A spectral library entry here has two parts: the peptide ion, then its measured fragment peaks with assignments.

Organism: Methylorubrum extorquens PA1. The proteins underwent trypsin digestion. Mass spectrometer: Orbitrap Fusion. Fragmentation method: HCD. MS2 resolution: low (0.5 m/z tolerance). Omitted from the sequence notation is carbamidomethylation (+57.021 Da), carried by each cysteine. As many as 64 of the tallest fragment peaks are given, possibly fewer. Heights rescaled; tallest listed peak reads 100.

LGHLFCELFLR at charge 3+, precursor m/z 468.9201
116.02 <8>
120.08 <41> <imm(F)>
133.00 <14>
157.99 <6>
167.05 <5>
171.08 <5> <b2>
175.10 <40> <y1>
178.07 <5>
195.10 <7>
197.07 <8>
199.18 <7>
218.36 <6>
233.14 <16>
251.09 <6>
261.13 <15>
270.82 <28>
284.10 <5>
286.08 <5>
288.26 <30> <y2>
290.09 <11>
291.11 <5>
293.31 <14>
294.20 <6>
308.21 <30> <b3>
309.20 <9>
350.77 <11>
357.24 <5>
364.65 <7>
365.30 <5>
370.14 <8>
393.42 <6>
400.21 <7>
410.31 <7>
418.44 <8>
421.27 <13> <b4>
429.34 <6> <b7(2+)>
435.35 <100> <y3>
436.34 <36> <y3 iso1>
437.44 <7>
455.35 <9>
471.53 <5>
472.40 <5>
490.43 <7>
505.33 <6>
540.44 <5>
548.44 <45> <y4>
549.58 <19>
550.51 <8>
551.85 <7>
568.41 <17> <b5>
569.50 <7> <b5 iso1>
615.52 <7>
619.56 <5>
620.38 <5>
637.44 <5>
656.59 <5>
659.53 <10>
677.48 <17> <y5>
678.51 <9> <y5 iso1>
728.50 <12> <b6>
729.35 <5> <b6 iso1>
744.49 <7>
857.61 <7> <b7>
858.59 <11>
Estimated probability: 99%

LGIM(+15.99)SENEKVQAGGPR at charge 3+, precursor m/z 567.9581
129.10 <24>
155.14 <16>
171.18 <13> <b2>
172.07 <32>
174.76 <10>
199.76 <10>
228.17 <18>
249.25 <11>
284.25 <14> <b3>
333.40 <10>
366.94 <11>
377.69 <10>
384.19 <11>
386.25 <13> <y4>
412.06 <11>
426.22 <10>
432.13 <11>
442.22 <10>
443.33 <15>
457.41 <26> <y5>
462.00 <15>
465.82 <13>
468.07 <12>
471.40 <12> <y9(2+)>
473.35 <10>
497.45 <14>
502.80 <14>
505.41 <33>
509.25 <10>
512.14 <19>
516.25 <13>
517.47 <18>
530.17 <14>
539.42 <11>
546.19 <15>
548.15 <10>
559.25 <39> <b10(2+)>
562.39 <70> <parent-H2O(3+)>
565.61 <13>
572.86 <13>
585.48 <19> <y6>
588.48 <19>
610.07 <26>
616.01 <56>
636.37 <52> <y12(2+)>
637.12 <20>
653.19 <16>
665.42 <100>
668.86 <11>
678.08 <23>
678.77 <10>
684.53 <26> <y7>
688.39 <11>
700.98 <16>
710.09 <81> <y13(2+)>
717.35 <14>
718.61 <10>
734.59 <13>
736.53 <24>
763.35 <31>
766.57 <29> <y14(2+)>
795.19 <44> <y15(2+)>
850.13 <11>
851.60 <22>
Estimated probability: 99%

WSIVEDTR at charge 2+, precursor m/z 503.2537
120.12 <10>
130.07 <20>
132.04 <9>
133.06 <5>
156.10 <9>
159.00 <100>
159.97 <5>
169.99 <16>
174.13 <5>
175.11 <13> <y1>
177.07 <24>
187.08 <8>
201.09 <10>
213.09 <7>
215.19 <13>
223.09 <6>
228.16 <9>
229.12 <20>
239.04 <5>
246.23 <37> <a2>
251.12 <12>
256.16 <18> <b2-H2O>
257.17 <16>
274.18 <19> <b2>
276.16 <91> <y2>
277.21 <6>
310.13 <4>
314.18 <4>
325.34 <5>
342.21 <16>
343.22 <9>
346.16 <4>
347.50 <6>
352.23 <7>
364.34 <7>
369.15 <23>
370.21 <17>
387.27 <6> <b3>
391.29 <15> <y3>
392.52 <5>
446.36 <8>
458.11 <6>
463.38 <24>
475.34 <17>
480.66 <8>
494.86 <7>
517.45 <15>
520.27 <41> <y4>
521.22 <9> <y4 iso1>
562.58 <16>
604.37 <40>
605.41 <5>
616.43 <21>
619.41 <77> <y5>
620.50 <12> <y5 iso1>
677.42 <9>
703.53 <7>
732.50 <56> <y6>
733.47 <8> <y6 iso1>
802.74 <18>
805.59 <7>
819.57 <51> <y7>
820.56 <10> <y7 iso1>
874.78 <4>
Estimated probability: 99%

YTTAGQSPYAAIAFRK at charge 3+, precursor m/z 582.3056
136.10 <61> <imm(Y)>
137.06 <17>
143.10 <26>
169.09 <17>
175.02 <38>
185.17 <24>
192.03 <47>
219.12 <14>
232.33 <19>
237.11 <34> <a2>
238.00 <17>
265.32 <18> <b2>
348.10 <28> <b3-H2O>
383.19 <13>
416.38 <24>
435.41 <16>
440.80 <22>
454.76 <19>
470.52 <19> <y8(2+)>
473.43 <16>
479.47 <32>
488.54 <16>
490.38 <35>
491.22 <19>
492.19 <25>
515.68 <30>
516.44 <61>
518.85 <49> <y9(2+)>
519.64 <22>
521.33 <28> <y4>
522.50 <15>
524.80 <16>
534.53 <21>
539.16 <23>
552.31 <15>
560.74 <17>
562.81 <52> <y10(2+)>
570.48 <21>
576.71 <19>
607.42 <25>
608.85 <18>
626.59 <18> <y11(2+)>
634.44 <18> <y5>
635.80 <18>
647.21 <18>
655.17 <100> <y12(2+)>
656.05 <24>
678.23 <18>
690.65 <22> <y13(2+)>
705.43 <21> <y6>
706.80 <16>
709.59 <14>
726.54 <27>
733.65 <19>
734.70 <14>
741.14 <95> <y14(2+)>
770.40 <17>
779.60 <18>
782.73 <16>
797.71 <13>
975.37 <16>
1036.71 <25> <y9>
1037.72 <20> <y9 iso1>
1038.67 <14>
Estimated probability: 99%

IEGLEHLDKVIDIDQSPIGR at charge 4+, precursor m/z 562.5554
171.13 <14>
175.19 <16> <y1>
185.22 <10>
199.14 <22>
201.10 <19>
215.11 <13> <a2 or y2-NH3>
221.69 <52> <y4(2+)>
229.19 <25>
232.16 <24> <y2>
243.14 <23> <b2>
244.17 <14>
265.01 <20>
320.40 <13>
409.32 <10>
429.94 <9>
442.33 <100> <y4>
443.34 <27> <y4 iso1>
456.91 <15>
470.83 <12>
483.61 <10>
501.90 <14>
506.39 <15>
523.31 <16>
529.38 <40> <y5>
531.23 <20>
554.72 <10>
568.41 <24>
569.47 <10>
574.40 <14>
575.96 <15>
581.11 <17>
603.38 <19>
612.13 <13>
618.46 <11>
623.39 <27>
625.49 <10>
639.47 <11>
640.36 <10>
644.24 <10>
657.77 <39>
659.92 <17>
663.34 <23>
664.83 <10>
667.50 <13>
670.43 <22>
674.93 <41>
680.78 <12>
682.67 <17>
706.83 <10>
712.35 <13>
729.86 <30>
730.69 <21>
739.41 <24>
740.35 <10>
750.13 <10>
765.55 <10>
768.63 <10>
772.55 <11> <y7>
796.10 <10> <b14(2+)>
856.46 <10>
885.70 <10>
893.81 <10>
968.64 <9>
1000.73 <10>
Estimated probability: 99%